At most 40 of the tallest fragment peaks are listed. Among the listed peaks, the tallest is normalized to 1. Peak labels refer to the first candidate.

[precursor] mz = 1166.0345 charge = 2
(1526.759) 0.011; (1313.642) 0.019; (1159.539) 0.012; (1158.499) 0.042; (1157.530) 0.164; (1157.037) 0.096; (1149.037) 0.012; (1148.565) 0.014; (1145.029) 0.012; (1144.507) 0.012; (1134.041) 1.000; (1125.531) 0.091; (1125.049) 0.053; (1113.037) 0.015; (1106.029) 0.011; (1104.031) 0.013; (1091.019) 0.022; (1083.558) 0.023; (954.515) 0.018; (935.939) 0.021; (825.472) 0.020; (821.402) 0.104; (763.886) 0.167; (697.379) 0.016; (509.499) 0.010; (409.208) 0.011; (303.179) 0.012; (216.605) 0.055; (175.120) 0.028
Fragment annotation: 175.120 y(1) | 303.179 y(2) | 697.379 y(6) | 763.886 y(13)^2 | 821.402 y(14)^2 | 825.472 y(7) | 935.939 y(16)^2 | 954.515 y(8) | 1083.558 y(9) | 1134.041 parent-CH4SO^2 | 1157.037 parent-H2O^2 | 1157.530 parent-NH3^2 | 1313.642 y(11) | 1526.759 y(13)
First choice: IAM(ox)ENDDGRTEEEKHSAVQR
ID confidence: high
Mods: oxidation on M3; Elemental formula: C92H151N31O38S; Share of listed intensity explained: 81%; Backbone bonds with an ion: 10 of 19; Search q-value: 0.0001; Protein: Ataxin-2-like protein (Atxn2l, Q7TQH0); Location: 311-330; Protein's organism: Mus musculus; Order not fixed by the main ion series: I1-E4, N5-D6, G8-R9, T10-E11, H15-V18

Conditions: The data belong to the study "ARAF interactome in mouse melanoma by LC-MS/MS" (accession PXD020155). Taxon: Mus musculus. Conditions of this sample: strain: NRAS-mutated mouse melanoma cells; material: cultured melanoma cells; medium: HAM F-12 with 10% fetal bovine serum; extract: anti-ARAF immunoprecipitation, on-bead tryptic digest. The digest was prepared with trypsin. Acquired on Q Exactive HF-X with HCD.